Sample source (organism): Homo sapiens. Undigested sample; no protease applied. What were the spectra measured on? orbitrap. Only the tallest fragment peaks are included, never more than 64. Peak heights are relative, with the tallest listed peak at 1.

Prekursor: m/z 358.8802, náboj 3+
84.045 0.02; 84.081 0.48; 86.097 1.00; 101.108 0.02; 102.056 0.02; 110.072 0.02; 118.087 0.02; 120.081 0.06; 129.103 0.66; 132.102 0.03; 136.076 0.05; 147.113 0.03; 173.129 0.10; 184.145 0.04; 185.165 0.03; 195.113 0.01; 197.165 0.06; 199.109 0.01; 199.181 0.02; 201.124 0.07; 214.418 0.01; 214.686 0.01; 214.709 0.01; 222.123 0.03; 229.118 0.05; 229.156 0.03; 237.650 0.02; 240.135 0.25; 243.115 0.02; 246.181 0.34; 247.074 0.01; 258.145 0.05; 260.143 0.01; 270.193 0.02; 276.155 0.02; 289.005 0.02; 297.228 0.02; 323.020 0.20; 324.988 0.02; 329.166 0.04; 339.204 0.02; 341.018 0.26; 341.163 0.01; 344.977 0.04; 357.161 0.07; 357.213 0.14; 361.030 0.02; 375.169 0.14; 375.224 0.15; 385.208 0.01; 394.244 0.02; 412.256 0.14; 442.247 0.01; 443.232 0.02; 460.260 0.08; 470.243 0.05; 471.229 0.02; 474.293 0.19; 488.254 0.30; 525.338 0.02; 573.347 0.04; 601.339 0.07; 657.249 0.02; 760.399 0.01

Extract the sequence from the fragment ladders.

The neutral mass calculated from the precursor m/z 358.8802 and charge 3+ is 1073.619 Da.

y ladder, starting at 19.018 for water plus a proton, read from the C-terminus:
y1 118.087: +99.069 = V
y2 246.181: +128.094 = K
y3 375.224: +129.043 = E
y4 474.293: +99.069 = V
Remaining mass between the last y ion and MH+: 600.33 = a gap, left open

b series, N-terminal residue first, counted from a proton (1.007):
b2 260.143: +259.136 = a mass that would fit K + M
b3 375.169: +115.026 = D
b4 488.254: +113.085 = L/I
b5 601.339: +113.085 = L/I

So far the sequence reads {259.136}DLLVEKV, with masses in place of the unread parts. Read L as L or I.

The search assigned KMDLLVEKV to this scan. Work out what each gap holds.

259.136: KM, 259.135 by calculation
The peptide's calculated mass is 1073.615 Da.

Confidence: secure, 99%
Fragment matches:
84.05 → Imm-E-H2O
84.08 → Imm-K-NH3
86.10 → Imm-L/I
101.11 → a1
102.06 → Imm-E
118.09 → y1
201.12 → internal DL-CO
229.12 → internal DL
229.16 → y2-NH3
237.65 → y4++
240.14 → internal EK-H2O
243.12 → b2-NH3
246.18 → y2
247.07 → internal MD
258.15 → internal EK
260.14 → b2
357.16 → b3-H2O
357.21 → y3-H2O
375.17 → b3
375.22 → y3
460.26 → a4
470.24 → b4-H2O
471.23 → b4-NH3
474.29 → y4
488.25 → b4
573.35 → a5
601.34 → b5